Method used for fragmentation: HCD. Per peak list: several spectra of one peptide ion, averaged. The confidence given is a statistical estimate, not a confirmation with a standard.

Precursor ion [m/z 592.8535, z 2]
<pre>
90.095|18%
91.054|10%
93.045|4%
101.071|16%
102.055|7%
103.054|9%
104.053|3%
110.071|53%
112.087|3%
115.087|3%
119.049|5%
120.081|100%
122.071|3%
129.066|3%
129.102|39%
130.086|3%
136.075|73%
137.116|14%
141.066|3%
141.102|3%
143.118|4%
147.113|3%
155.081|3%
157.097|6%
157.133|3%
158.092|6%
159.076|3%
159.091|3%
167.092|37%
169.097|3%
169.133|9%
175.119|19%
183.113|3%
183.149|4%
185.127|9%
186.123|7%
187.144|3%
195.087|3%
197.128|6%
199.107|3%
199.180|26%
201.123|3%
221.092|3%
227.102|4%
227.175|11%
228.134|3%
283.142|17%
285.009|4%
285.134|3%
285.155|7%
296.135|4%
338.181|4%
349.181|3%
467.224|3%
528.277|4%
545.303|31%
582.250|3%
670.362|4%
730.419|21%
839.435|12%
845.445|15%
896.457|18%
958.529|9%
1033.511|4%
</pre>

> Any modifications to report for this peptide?
Nope.

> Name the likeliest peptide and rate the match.
ILIDGKPVSSR (99%)

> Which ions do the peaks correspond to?
imm. R-NH3 = 112.087, y1-NH3+ = 158.092, y1+ = 175.119, a2+ = 199.180, b2+ = 227.175, y3+ = 349.181, y5-NH3+ = 528.277, y5+ = 545.303, y7+ = 730.419, y8+ = 845.445, y9+ = 958.529

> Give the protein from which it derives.
Ferrienterobactin receptor (fepA, P05825), residues 106 to 116.

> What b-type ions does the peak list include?
b2.